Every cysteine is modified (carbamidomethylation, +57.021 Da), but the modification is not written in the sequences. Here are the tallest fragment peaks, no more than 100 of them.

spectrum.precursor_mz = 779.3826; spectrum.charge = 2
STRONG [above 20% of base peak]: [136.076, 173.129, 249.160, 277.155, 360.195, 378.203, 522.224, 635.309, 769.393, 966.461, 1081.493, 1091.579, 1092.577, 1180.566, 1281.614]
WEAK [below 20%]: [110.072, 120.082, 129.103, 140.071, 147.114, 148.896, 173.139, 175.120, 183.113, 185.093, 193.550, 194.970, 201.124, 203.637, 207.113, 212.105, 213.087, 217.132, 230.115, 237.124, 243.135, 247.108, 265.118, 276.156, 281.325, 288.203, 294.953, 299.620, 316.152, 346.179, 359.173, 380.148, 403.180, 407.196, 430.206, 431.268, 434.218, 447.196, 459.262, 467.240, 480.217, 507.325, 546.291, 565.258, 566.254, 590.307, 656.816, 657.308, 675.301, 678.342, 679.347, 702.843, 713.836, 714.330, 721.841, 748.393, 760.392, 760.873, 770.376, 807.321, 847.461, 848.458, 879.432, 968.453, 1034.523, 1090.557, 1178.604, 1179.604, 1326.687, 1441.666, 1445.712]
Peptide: LYTVDSMLLDMEK
Certainty: 0.99
Mods: none
Formula: C68H112N14O23S2
Theoretical neutral mass: 1556.7466 Da
From protein: 5-hydroxytryptamine receptor 3E (HTR3E, A5X5Y0)
Location: 184-196
Protein's organism: Homo sapiens
Neutral mass: 1556.751 Da
Peak labels: 147.114 y1, 276.156 y2, 407.196 y3, 522.224 y4, 635.309 y5, 748.393 y6, 879.432 y7, 966.461 y8, 1081.493 y9, 1180.566 y10, 1281.614 y11, 277.155 b2, 378.203 b3, 129.103 y1-H2O, 713.836 y12-H2O^2, 714.330 y12-NH3^2, 360.195 b3-H2O, 459.262 b4-H2O, 249.160 a2, 770.376 p-H2O^2, 173.129 internal TV-CO, 183.113 internal TV-H2O, 201.124 internal TV, 237.124 internal YT-CO, 247.108 internal YT-H2O, 265.118 internal YT, 316.152 internal TVD, 136.076 imm(Y)

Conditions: Sample from Homo sapiens. Note that fragmentation was by HCD.